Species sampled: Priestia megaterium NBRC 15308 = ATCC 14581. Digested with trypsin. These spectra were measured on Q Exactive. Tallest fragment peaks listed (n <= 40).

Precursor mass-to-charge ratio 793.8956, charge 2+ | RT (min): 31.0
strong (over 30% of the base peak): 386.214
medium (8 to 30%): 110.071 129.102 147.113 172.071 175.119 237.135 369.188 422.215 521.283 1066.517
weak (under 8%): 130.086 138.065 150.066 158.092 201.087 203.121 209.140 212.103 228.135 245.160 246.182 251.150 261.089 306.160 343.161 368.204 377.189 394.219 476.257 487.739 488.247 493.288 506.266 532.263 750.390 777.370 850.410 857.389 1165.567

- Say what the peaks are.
  * 147.113 = y1
* 246.182 = y2
* 506.266 = y4
* 1066.517 = y10
* 1165.567 = y11
* 172.071 = b2
* 422.215 = b4
* 521.283 = b5
* 369.188 = b7++
* 129.102 = y1-H2O
* 130.086 = y1-NH3
* 488.247 = y4-H2O
* 532.263 = b11-H2O++
* 394.219 = a4
* 493.288 = a5
* 110.071 = H immonium

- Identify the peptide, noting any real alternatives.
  {"GNIHVTDATTAEMVK": "99%"}

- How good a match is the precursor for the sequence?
  -0.2 ppm, based on a calculated m/z of 793.8958.